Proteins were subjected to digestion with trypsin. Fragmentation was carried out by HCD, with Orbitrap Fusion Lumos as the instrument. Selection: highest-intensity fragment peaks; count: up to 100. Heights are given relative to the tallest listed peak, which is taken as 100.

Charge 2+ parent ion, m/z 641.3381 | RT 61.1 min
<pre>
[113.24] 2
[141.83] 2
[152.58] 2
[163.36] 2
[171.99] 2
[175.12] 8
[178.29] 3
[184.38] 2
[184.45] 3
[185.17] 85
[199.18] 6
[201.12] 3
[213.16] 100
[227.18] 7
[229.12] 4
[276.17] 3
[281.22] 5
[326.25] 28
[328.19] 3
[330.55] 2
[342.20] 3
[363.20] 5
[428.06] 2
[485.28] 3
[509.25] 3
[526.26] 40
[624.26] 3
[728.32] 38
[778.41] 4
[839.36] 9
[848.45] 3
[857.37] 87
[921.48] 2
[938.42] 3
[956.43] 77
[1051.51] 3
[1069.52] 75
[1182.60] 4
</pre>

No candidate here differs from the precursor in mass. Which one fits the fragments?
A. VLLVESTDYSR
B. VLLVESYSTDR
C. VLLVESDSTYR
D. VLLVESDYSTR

VLLVESDYSTR, labeled D.

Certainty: 0.99
Assigned peaks:
* 213.16 = b2
* 857.37 = y7
* 185.17 = a2
* 956.43 = y8
* 1069.52 = y9
* 526.26 = y4
* 728.32 = y6
* 326.25 = b3
* 839.36 = y7-18
* 175.12 = y1
* 227.18 = internal LL
* 199.18 = internal LL-28
* 363.20 = y3
* 1182.60 = y10
* 229.12 = internal VE
* 342.20 = internal LVE
* 1051.51 = y9-18
* 276.17 = y2
* 201.12 = internal VE-28
* 624.26 = y5-17
* 938.42 = y8-18